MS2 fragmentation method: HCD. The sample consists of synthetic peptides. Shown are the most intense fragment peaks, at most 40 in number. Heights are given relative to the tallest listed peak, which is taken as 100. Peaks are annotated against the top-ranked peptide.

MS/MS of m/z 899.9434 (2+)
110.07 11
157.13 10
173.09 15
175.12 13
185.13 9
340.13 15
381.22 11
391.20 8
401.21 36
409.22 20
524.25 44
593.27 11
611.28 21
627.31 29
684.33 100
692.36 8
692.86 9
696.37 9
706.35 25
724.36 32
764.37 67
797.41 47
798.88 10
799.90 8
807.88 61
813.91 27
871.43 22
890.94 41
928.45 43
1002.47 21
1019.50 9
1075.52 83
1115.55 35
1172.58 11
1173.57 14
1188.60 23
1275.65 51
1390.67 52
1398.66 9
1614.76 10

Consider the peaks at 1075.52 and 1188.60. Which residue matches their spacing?
The two peaks differ by 113.08; this matches leucine or isoleucine (L/I), residue mass 113.08.

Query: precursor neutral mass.
1797.872 Da [(m/z − 1.00728) × 2].

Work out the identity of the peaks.
175.12 (y1 +R), 401.21 (y3 +PE), 627.31 (y5 +PE), 684.33 (y6 +G), 797.41 (y7 +L), 928.45 (y8 +M), 1075.52 (y9 +F), 1188.60 (y10 +I), 1275.65 (y11 +S), 1390.67 (y12 +D), 764.37 (y13(2+) +H), 1614.76 (y14 +S), 807.88 (y14(2+)), 185.13 (b2 +AL), 409.22 (b4 +SH), 524.25 (b5 +D), 611.28 (b6 +S), 724.36 (b7 +I), 871.43 (b8 +F), 1002.47 (b9 +M), 1115.55 (b10 +L), 1172.58 (b11 +G), 1398.66 (b13 +PE), 798.88 (y14-H2O(2+)), 391.20 (b4-H2O), 593.27 (b6-H2O), 706.35 (b7-H2O), 157.13 (a2), 381.22 (a4), 696.37 (a7), 890.94 (precursor-H2O(2+)), 340.13 (internal-SHD), 110.07 (Imm-H)

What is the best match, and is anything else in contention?
1. ALSHDSIFMLGPEPER, 99%

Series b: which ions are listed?
b2, b4, b5, b6, b7, b8, b9, b10, b11 and b13.

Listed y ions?
y1, y3, y5, y6, y7, y8, y9, y10, y11, y12, y13 and y14.

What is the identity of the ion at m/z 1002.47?
That peak, m/z 1002.47, is b9: the first 9 residues (ALSHDSIFM), charge 1+.